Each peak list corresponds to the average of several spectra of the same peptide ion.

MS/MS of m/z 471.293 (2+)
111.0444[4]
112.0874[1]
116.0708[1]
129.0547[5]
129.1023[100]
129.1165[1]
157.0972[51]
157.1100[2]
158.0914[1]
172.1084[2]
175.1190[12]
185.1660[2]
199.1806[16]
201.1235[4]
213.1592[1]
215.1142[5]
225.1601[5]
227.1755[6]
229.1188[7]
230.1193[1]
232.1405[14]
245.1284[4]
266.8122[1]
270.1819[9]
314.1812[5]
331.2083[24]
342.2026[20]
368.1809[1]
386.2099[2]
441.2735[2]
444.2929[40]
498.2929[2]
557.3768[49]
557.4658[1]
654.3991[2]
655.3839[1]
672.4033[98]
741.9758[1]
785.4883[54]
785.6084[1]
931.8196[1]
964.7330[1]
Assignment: [Carbamyl]-IIDLLVGR
Estimated confidence: firm, 99%
Modified residues: carbamylation on the N-terminus
Calculated monoisotopic mass: 940.5706 Da
Source protein: Protein/nucleic acid deglycase 3 (yajL, Q46948)
Identified fragments:
111.0444[4] = ?
112.0874[1] = Imm-R-NH3
116.0708[1] = ?
129.0547[5] = ?
129.1023[100] = a(1)+
129.1165[1] = Imm-R
157.0972[51] = b(1)+
157.1100[2] = y(1)-H2O+
158.0914[1] = y(1)-NH3+
172.1084[2] = ?
175.1190[12] = y(1)+
185.1660[2] = int(LV-CO)
199.1806[16] = int(LL-CO)
201.1235[4] = int(ID-CO)
213.1592[1] = int(LV)
215.1142[5] = y(2)-NH3+
225.1601[5] = ?
227.1755[6] = int(LL)
229.1188[7] = int(ID)
230.1193[1] = int(ID) iso1
232.1405[14] = y(2)+
245.1284[4] = ?
266.8122[1] = ?
270.1819[9] = b(2)+
314.1812[5] = y(3)-NH3+
331.2083[24] = y(3)+
342.2026[20] = int(IDL)
368.1809[1] = ?
386.2099[2] = ?
441.2735[2] = int(DLLV)
444.2929[40] = y(4)+
498.2929[2] = b(4)+
557.3768[49] = y(5)+
557.4658[1] = ?
654.3991[2] = y(6)-H2O+
655.3839[1] = y(6)-NH3+
672.4033[98] = y(6)+
741.9758[1] = ?
785.4883[54] = y(7)+
785.6084[1] = ?
931.8196[1] = ?
964.7330[1] = ?

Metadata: The biological material was derived from Escherichia coli. Fragmentation technique: HCD.